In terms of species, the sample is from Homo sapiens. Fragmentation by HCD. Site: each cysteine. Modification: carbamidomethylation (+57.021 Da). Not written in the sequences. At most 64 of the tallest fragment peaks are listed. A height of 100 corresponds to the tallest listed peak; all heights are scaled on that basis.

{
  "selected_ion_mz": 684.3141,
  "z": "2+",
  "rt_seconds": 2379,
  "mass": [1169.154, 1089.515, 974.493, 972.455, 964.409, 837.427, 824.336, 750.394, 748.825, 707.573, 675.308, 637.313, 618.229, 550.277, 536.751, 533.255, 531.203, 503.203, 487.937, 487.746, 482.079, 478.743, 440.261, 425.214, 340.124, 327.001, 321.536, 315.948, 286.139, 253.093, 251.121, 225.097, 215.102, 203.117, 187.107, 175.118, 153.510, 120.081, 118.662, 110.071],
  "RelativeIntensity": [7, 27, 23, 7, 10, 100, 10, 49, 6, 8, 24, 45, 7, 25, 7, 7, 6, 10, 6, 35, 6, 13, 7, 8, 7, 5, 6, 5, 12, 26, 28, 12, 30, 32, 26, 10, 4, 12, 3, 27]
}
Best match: FMDHSISPFMR - 99%
Modifications: none
Chemical formula: C61H90N16O16S2
Calculated monoisotopic mass: 1366.6162 Da
Error: -1.9 ppm
Matched intensity: 73%
Backbone bonds with an ion: 7 of 10
Order taken from the database: F1-M2, P8-M10
Labelled peaks:
110.07 → H immonium
120.08 → F immonium
175.12 → y1
225.10 → int HS
251.12 → a2
253.09 → int DH
340.12 → int DHS
425.21 → int HSIS
478.74 → y8-H2O++
487.75 → y8++
503.20 → a4
531.20 → b4
533.26 → y4-NH3
536.75 → y9-NH3++
550.28 → y4
618.23 → b5
637.31 → y5
675.31 → parent-H2O++
750.39 → y6
837.43 → y7
974.49 → y8
1089.52 → y9